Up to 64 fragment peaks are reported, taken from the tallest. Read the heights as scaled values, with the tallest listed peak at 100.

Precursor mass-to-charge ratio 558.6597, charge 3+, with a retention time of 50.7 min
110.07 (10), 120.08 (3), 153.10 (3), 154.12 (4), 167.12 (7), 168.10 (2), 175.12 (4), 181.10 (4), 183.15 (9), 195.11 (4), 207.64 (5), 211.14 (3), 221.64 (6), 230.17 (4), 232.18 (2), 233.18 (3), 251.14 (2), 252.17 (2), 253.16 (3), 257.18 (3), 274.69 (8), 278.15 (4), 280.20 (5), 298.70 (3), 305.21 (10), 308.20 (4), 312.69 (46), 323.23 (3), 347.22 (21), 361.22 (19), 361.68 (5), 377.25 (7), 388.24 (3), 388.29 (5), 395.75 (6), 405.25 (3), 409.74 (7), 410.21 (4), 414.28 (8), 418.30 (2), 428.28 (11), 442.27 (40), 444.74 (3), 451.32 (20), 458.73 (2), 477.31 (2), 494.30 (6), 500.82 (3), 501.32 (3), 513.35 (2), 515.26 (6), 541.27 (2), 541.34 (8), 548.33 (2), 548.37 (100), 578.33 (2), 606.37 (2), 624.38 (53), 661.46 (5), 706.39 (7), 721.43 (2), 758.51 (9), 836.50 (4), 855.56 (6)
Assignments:
immonium H 110.07
internal PP-CO 167.12
internal PI-CO 183.15
internal PP 195.11
internal PI 211.14
b1 2+ 221.64
y2 2+ 274.69
intact tag 305.21
internal PPI 308.20
b3-H3PO4 2+ 312.69
b4-H3PO4 2+ 361.22
b3 2+ 361.68
internal PPPI 405.25
b5-H3PO4 2+ 409.74
b4 2+ 410.21
a1 414.28
y5 2+ 428.28
b1 442.27
y1 451.32
b5 2+ 458.73
a2 513.35
b2 541.34
y2 548.37
b3-H3PO4 624.38
y3 661.46
b4-H3PO4 721.43
y4 758.51
y5 855.56
Candidate: [TMTpro]-HVT[Phospho]PPPIPK[TMTpro] (confidence 0.99)
Mods: a TMTpro tag on the N-terminus, phosphorylation on T3 and a TMTpro tag on K9
Chemical formula: C63[13C]14H127N14[15N]4O20P
Calculated mass: 1672.9563 Da
Precursor error: +0.6 ppm
Matched intensity: 74%
Protein: Adaptin ear-binding coat-associated protein 1 (NECAP1, Q8NC96)
Protein's organism: Homo sapiens
Peptide ends: one end was not made by the enzyme

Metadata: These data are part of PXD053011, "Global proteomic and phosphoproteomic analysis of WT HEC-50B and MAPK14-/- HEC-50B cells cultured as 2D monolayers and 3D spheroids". This one is from Homo sapiens. Proteins were digested with trypsin. Mass spectrometer Orbitrap Exploris 480, fragmentation HCD.